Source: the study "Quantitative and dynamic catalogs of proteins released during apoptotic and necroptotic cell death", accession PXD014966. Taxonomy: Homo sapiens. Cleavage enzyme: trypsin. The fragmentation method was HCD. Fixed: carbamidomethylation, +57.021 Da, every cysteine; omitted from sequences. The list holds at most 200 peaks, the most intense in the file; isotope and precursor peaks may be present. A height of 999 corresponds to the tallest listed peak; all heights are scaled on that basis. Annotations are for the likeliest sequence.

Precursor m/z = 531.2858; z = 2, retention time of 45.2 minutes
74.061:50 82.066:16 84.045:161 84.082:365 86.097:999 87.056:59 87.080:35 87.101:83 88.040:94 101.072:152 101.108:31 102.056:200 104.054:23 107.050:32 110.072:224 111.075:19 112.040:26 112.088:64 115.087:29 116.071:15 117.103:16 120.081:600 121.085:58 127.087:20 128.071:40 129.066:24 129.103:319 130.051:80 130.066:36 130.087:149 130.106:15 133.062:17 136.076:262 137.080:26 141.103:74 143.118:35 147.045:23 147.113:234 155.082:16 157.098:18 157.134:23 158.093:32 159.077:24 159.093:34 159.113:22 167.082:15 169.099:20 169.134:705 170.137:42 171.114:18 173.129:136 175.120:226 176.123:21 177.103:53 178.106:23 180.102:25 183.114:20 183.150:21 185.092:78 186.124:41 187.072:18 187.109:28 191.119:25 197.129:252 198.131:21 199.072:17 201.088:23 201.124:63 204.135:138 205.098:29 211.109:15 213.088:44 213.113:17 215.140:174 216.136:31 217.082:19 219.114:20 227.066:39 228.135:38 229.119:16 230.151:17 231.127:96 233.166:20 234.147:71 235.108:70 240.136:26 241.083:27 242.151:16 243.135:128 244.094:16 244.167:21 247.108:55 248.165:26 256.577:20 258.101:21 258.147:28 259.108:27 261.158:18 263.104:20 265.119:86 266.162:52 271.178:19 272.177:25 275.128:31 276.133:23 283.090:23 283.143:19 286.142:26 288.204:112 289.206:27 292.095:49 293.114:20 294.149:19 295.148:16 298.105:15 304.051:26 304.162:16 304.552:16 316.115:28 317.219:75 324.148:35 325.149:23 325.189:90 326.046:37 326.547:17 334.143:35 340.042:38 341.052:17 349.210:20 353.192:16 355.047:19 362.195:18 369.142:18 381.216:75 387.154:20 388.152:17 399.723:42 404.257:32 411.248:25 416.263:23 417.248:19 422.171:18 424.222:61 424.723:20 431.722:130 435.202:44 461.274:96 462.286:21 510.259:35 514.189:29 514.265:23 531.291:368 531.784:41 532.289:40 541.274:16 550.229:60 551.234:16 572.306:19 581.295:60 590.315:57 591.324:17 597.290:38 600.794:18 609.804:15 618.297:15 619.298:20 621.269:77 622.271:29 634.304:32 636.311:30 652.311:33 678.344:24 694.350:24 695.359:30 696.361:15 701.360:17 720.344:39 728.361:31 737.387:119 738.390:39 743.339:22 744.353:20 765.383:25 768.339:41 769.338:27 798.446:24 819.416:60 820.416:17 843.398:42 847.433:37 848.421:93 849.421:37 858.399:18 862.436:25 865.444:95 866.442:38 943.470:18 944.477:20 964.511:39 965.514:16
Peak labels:
  147.11 y1
  204.14 y2
  317.22 y3
  461.27 y5
  590.32 y6
  737.39 y7
  865.44 y8
  964.51 y9
  197.13 b2
  325.19 b3
  129.10 y1-H2O
  130.09 y1-NH3
  186.12 y2-H2O
  187.11 y2-NH3
  572.31 y6-H2O
  847.43 y8-H2O
  848.42 y8-NH3
  424.22 y8-H2O^2
  169.13 a2
  531.29 precursor^2
  143.12 int(LG-CO)
  159.08 int(EG-CO)
  171.11 int(LG)
  173.13 int(SL-CO)
  183.11 int(SL-H2O)
  187.07 int(EG)
  201.12 int(SL)
  228.14 int(VQ)
  240.14 int(GSL-H2O)
  258.15 int(GSL)
  276.13 int(QF)
  334.14 int(FEG)
  84.05 immonium E-H2O
  84.08 immonium K-NH3
  86.10 immonium L/I
  101.07 immonium Q
  101.11 immonium K
  102.06 immonium E
  120.08 immonium F
  87.10 immonium L/I M+1
  121.09 immonium F M+1
  170.14 a2 M+1
  198.13 b2 M+1
  424.72 y8-H2O^2 M+1
  591.32 y6 M+1
  738.39 y7 M+1
  849.42 y8-NH3 M+1
  866.44 y8 M+1
  965.51 y9 M+1
Putative peptide: PVQFEGSLGK
ID confidence: 99%
Competing matches: none
Chemical formula: C48H76N12O15
Calculated monoisotopic mass: 1060.5553 Da
Precursor error: +1.6 ppm
Share of listed intensity explained: 53%
Protein match: Protein PAT1 homolog 1 (PATL1, Q86TB9)
Taxon: Homo sapiens
Neutral mass: 1060.557 Da